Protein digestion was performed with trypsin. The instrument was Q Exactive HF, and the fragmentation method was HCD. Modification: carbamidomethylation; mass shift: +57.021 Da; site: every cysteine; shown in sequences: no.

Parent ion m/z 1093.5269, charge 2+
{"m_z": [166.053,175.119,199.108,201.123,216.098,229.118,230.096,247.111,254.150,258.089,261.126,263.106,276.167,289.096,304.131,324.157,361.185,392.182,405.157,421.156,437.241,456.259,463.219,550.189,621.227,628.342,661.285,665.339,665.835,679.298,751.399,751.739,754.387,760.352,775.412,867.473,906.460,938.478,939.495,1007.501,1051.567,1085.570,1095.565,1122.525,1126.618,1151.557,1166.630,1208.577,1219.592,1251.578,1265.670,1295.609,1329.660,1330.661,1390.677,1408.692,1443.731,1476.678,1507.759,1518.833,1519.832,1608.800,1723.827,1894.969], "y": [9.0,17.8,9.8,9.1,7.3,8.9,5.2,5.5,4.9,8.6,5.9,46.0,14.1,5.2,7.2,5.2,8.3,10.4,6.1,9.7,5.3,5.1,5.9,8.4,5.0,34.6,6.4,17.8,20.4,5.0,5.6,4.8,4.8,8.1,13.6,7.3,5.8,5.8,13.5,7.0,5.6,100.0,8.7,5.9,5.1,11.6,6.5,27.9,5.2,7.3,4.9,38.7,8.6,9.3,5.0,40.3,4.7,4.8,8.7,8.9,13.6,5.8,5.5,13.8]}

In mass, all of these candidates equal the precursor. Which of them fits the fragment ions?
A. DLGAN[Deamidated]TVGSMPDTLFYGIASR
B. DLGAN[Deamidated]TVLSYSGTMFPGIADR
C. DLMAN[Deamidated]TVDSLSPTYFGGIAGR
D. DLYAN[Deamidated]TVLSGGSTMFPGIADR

The answer is D, DLYAN[Deamidated]TVLSGGSTMFPGIADR.

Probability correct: 98%
Matched peaks: 175.12 (y_1), 201.12 (a_2), 229.12 (b_2), 361.19 (y_3), 392.18 (b_3), 456.26 (y_4-H2O), 463.22 (b_4), 628.34 (y_6), 661.29 (b_6-H2O), 679.30 (b_6), 754.39 (y_15 2+), 760.35 (b_7-H2O), 775.41 (y_7), 906.46 (y_8), 1007.50 (y_9), 1151.56 (y_11), 1208.58 (y_12), 1295.61 (y_13), 1390.68 (y_14-H2O), 1408.69 (y_14), 1507.76 (y_15), 1608.80 (y_16), 1723.83 (y_17)